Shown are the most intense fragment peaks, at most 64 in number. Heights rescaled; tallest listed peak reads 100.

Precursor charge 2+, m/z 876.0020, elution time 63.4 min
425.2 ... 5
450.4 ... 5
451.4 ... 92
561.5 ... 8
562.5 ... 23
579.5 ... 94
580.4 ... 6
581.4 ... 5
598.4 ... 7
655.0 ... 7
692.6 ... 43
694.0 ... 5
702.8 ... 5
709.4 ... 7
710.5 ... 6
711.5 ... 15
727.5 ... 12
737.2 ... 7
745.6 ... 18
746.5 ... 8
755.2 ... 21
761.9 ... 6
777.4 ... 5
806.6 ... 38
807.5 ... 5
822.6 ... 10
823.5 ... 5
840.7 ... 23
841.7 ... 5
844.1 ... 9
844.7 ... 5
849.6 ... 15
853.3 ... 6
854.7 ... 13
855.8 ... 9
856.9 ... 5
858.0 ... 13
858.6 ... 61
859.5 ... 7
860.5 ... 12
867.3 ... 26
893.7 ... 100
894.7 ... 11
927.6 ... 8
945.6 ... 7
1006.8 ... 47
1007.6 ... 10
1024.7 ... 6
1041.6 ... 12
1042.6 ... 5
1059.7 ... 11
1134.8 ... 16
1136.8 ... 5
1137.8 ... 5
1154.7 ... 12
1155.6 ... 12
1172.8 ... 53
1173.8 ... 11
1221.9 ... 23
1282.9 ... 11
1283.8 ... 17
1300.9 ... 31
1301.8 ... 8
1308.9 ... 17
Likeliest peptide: IESLSSQLSNLQK[+304.2071]
Probability: 99%
Modified residues: a TMTpro tag on K13
Formula: C69[13C]7H132N18[15N]2O26
Precursor mass error: +5.6 ppm
Matched intensity: 81%
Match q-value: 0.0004
Protein: Lamin-B1 (LMNB1, P20700)
Protein positions: 300-312
Species: Homo sapiens
Observed mass: 1749.989 Da
Order taken from the database: I1-E2
Annotation:
| m/z | ion |
|---|---|
| 425.2 | b4-18 |
| 451.4 | y1 |
| 561.5 | y2-18 |
| 562.5 | y2-17 |
| 579.5 | y2 |
| 580.4 | y2 M+1 |
| 655.0 | y9^2 |
| 692.6 | y3 |
| 711.5 | y10^2 |
| 727.5 | b7-18 |
| 745.6 | b7 |
| 746.5 | b7 M+1 |
| 755.2 | y11^2 |
| 806.6 | y4 |
| 807.5 | y4 M+1 |
| 858.6 | b8 |
| 859.5 | b8 M+1 |
| 867.3 | precursor-18^2 |
| 893.7 | y5 |
| 894.7 | y5 M+1 |
| 927.6 | b9-18 |
| 945.6 | b9 |
| 1006.8 | y6 |
| 1007.6 | y6 M+1 |
| 1041.6 | b10-18 |
| 1059.7 | b10 |
| 1134.8 | y7 |
| 1154.7 | b11-18 |
| 1155.6 | b11-17 |
| 1172.8 | b11 |
| 1173.8 | b11 M+1 |
| 1221.9 | y8 |
| 1282.9 | b12-18 |
| 1283.8 | b12-17 |
| 1300.9 | b12 |
| 1301.8 | b12 M+1 |
| 1308.9 | y9 |

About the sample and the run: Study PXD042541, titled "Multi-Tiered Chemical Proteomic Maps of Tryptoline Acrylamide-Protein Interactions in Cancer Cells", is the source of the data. Origin (species): Homo sapiens. Experimental condition: strain: Ramos; material: cells. The digestion used trypsin. Fragmented using CID. MS2 resolution: low (0.5 m/z tolerance).